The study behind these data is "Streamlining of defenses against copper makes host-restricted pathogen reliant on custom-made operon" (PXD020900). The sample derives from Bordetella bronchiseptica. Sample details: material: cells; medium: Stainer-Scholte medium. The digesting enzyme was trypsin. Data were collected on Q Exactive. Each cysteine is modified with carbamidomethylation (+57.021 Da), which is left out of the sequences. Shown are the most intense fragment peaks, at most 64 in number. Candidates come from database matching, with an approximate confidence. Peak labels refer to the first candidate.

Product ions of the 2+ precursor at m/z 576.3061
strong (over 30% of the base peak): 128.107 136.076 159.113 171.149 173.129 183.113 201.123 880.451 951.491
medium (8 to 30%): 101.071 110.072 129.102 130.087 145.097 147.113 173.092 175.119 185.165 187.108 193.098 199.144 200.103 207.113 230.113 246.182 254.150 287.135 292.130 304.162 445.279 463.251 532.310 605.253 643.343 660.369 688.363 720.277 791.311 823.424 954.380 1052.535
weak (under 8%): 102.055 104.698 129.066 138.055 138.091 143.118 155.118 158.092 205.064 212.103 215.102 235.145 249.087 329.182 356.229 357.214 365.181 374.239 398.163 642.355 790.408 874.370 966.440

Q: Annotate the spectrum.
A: 147.113 [y1 +K]; 246.182 [y2 +V]; 374.239 [y3 +Q]; 445.279 [y4 +A]; 532.310 [y5 +S]; 660.369 [y6 +Q]; 823.424 [y7 +Y]; 880.451 [y8 +G]; 951.491 [y9 +A]; 1052.535 [y10 +T]; 201.123 [b2 +VT]; 329.182 [b4 +AG]; 129.102 [y1-H2O]; 130.087 [y1-NH3]; 356.229 [y3-H2O]; 357.214 [y3-NH3]; 642.355 [y6-H2O]; 643.343 [y6-NH3]; 183.113 [b2-H2O]; 254.150 [b3-H2O]; 173.129 [a2]; 129.066 [int(AG)]; 145.097 [int(TA-CO)]; 173.092 [int(TA)]; 200.103 [int(AQ)]; 212.103 [int(TAG-H2O)]; 230.113 [int(TAG)]; 287.135 [int(QSA)]; 292.130 [int(YQ)]; 101.071 [imm Q]; 136.076 [imm Y]

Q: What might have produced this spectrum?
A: VTAGYQSAQVK
Match probability: 99%